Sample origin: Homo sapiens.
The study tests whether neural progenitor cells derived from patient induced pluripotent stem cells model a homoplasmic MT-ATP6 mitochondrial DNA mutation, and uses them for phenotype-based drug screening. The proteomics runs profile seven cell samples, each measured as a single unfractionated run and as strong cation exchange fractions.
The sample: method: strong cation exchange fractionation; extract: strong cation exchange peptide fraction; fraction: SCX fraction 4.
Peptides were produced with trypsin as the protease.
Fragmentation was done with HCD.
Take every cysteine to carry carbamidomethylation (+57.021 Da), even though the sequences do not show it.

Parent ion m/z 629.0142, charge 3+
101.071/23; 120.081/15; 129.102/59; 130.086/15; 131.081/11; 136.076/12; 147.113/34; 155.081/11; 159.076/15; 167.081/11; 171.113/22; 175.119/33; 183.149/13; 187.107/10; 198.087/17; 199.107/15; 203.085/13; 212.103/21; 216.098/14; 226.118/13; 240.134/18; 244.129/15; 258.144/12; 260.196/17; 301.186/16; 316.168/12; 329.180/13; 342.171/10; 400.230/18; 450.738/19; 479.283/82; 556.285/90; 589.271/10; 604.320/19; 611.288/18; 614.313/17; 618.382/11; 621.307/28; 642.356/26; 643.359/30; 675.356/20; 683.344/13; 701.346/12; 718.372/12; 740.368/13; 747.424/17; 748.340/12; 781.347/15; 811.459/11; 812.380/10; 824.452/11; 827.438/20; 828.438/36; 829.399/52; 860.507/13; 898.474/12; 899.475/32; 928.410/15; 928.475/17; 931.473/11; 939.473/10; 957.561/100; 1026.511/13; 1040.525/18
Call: KEIQDSQVPLEKETLK - 99%
Modified residues: none
Elemental formula: C82H141N21O29
Error: +0.2 ppm
Explained intensity: 38%
Protein's organism: Homo sapiens
Residues the ladder does not order: K1-E2, I3-D5, K12-T14
Explained peaks: {"imm. Q": 101.071, "y1-H2O": 129.102, "y1-NH3": 130.086, "y1": 147.113, "b2-H2O": 240.134, "b2": 258.144, "y2": 260.196, "b6-H2O^2": 342.171, "y8^2": 479.283, "b5": 614.313, "y5": 618.382, "b6": 701.346, "y6": 747.424, "b7-NH3": 812.380, "b7": 829.399, "y7": 860.507, "b8": 928.475, "y8": 957.561}